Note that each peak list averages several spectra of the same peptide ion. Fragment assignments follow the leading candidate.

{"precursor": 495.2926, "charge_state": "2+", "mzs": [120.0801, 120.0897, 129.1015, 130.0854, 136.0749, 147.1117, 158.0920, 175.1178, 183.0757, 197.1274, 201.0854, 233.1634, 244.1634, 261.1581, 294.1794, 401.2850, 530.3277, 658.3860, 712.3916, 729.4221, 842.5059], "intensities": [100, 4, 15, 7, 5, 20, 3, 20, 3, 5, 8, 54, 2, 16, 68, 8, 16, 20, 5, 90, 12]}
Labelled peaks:
120.08 → imm. F
729.42 → y6
233.16 → a2
175.12 → y1
658.39 → y5
261.16 → b2
530.33 → y4
842.51 → y7
401.29 → y3
712.39 → y6-17
158.09 → y1-17
Peptide call: FLAQEIIR - secure
Elemental formula: C46H76N12O12
Calculated mass: 988.5706 Da
Intensity explained: 72%
Bond coverage: 6 of 7
Source protein: Thymidine phosphorylase (deoA, P07650)
Order not shown by the fragments: none

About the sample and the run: Species: Escherichia coli. Frag. method: HCD.